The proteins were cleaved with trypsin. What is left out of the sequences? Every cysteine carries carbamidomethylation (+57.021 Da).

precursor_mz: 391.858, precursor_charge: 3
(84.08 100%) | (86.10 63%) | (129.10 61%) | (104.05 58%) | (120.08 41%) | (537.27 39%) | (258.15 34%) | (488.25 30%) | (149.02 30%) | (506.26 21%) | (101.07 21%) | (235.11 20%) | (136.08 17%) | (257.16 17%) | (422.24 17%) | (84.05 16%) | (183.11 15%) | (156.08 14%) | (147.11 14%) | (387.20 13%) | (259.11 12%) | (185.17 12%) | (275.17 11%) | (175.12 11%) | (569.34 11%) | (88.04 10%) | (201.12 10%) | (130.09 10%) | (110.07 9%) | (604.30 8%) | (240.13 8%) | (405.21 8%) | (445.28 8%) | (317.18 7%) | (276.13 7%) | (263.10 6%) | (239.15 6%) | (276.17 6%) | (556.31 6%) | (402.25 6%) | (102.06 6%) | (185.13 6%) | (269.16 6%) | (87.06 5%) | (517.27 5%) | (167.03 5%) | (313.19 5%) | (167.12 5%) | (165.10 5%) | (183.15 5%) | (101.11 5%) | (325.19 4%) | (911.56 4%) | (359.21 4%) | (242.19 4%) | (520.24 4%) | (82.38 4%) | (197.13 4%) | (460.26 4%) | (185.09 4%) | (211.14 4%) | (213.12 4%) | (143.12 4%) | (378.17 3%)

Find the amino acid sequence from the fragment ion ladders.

Neutral mass 1172.552 Da (precursor m/z 391.858, 3+).

We read the y series from the C-terminus, starting from water plus a proton (19.018):
y1 147.11: +128.09 = K
y2 275.17: +128.06 = Q
y3 422.24: +147.07 = F
y4 537.27: +115.03 = D
What is left from the last y ion to MH+: 636.29 = a gap (residues unknown)

Starting from a proton (1.007), the b series reads from the N-terminus:
b2 276.17: +275.16 = possibly F + K
b3 405.21: +129.04 = E
b4 506.26: +101.05 = T

From b 506.26, y 537.27 and the neutral mass: 131.04 = M

What the steps support is <gap 275.16>ETMDFQK; they leave the rest open.

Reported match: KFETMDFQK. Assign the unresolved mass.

275.16 = KF (calculated 275.163)
Its calculated mass is 1172.554 Da, and the precursor gives 1172.552.

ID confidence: 0.99
Peak identities: 84.05: imm. E-H2O; 84.08: imm. K-NH3; 88.04: imm. D; 101.07: imm. Q; 101.11: a1; 102.06: imm. E; 104.05: imm. M; 120.08: imm. F; 129.10: y1-H2O; 130.09: y1-NH3; 147.11: y1; 257.16: y2-H2O; 258.15: y2-NH3; 275.17: y2; 276.17: b2; 378.17: internal FET; 387.20: b3-H2O; 405.21: b3; 422.24: y3; 488.25: b4-H2O; 506.26: b4; 520.24: y4-NH3; 537.27: y4